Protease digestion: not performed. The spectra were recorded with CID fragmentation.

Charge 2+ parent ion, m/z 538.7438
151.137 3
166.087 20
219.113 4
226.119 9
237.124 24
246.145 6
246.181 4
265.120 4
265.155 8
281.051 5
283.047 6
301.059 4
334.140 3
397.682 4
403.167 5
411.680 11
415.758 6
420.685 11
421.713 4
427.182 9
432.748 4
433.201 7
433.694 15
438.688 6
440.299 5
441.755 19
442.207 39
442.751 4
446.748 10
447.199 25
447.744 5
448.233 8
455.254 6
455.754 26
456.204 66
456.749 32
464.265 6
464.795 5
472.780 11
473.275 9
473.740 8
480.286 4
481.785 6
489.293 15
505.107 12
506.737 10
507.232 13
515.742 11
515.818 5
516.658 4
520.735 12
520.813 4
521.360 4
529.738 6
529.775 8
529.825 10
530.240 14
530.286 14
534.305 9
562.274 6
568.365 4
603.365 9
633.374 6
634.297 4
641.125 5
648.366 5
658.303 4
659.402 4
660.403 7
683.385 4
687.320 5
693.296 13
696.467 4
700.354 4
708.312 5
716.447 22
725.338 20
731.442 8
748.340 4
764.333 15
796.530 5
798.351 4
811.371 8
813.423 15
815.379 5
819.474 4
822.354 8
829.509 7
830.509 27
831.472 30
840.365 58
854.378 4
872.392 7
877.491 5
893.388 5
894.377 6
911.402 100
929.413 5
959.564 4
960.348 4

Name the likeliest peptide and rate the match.
FGSRNYDAF [0.99]

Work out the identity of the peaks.
b8 911.40, b8++ 456.20, b7 840.37, b8-H2O++ 447.20, y2 237.12, y1 166.09, b6 725.34, b7-H2O++ 411.68, b7++ 420.69, b4 448.23, b7-H2O 822.35, y7 872.39, precursor-H2O++ 529.74, b5 562.27, b8-NH3 894.38, b8-H2O 893.39, y8 929.41, b6-NH3 708.31, y7-H2O 854.38, y2-H2O 219.11, y3-H2O 334.14

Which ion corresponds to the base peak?
m/z 911.402 is identified as b8, representing the first 8 residues (FGSRNYDA), charge 1+.